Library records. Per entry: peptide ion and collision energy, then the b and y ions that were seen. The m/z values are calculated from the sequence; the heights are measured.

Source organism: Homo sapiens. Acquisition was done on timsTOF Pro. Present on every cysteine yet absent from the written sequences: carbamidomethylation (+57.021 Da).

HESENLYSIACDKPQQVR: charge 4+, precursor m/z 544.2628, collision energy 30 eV
267.109	43	b2
274.187	14	y2
354.141	11	b3
355.659	21	b6++
378.230	17	y6++
402.246	16	y3
483.183	24	b4
515.759	30	y8++
530.305	9	y4
551.277	21	y9++
597.226	29	b5
627.357	51	y5
651.335	16	y11++
710.296	100	b12++
710.310	17	b6
732.867	16	y12++
755.452	33	y6
774.343	18	b13++
870.479	27	y7
873.374	13	b7
954.468	9	y16++
960.406	11	b8
1030.510	11	y8
1101.547	16	y9
1301.663	5	y11

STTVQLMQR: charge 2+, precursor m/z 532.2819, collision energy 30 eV
303.178	21	y2
389.203	37	b4
434.218	38	y3
547.302	100	y4
675.361	34	y5
774.429	50	y6
875.477	32	y7

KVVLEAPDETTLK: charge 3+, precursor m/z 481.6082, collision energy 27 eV
260.197	70	y2
361.245	49	y3
402.211	100	y7++
440.323	69	b4
462.292	33	y4
569.366	32	b5
591.335	59	y5
640.403	54	b6
706.362	67	y6
803.415	72	y7
874.452	78	y8

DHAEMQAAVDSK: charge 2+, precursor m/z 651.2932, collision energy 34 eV
253.093	72	b2
324.130	65	b3
448.240	71	y4
453.173	58	b4
519.277	61	y5
584.213	55	b5
590.314	61	y6
712.272	38	b6
849.413	100	y8
854.346	29	b8
1049.493	36	y10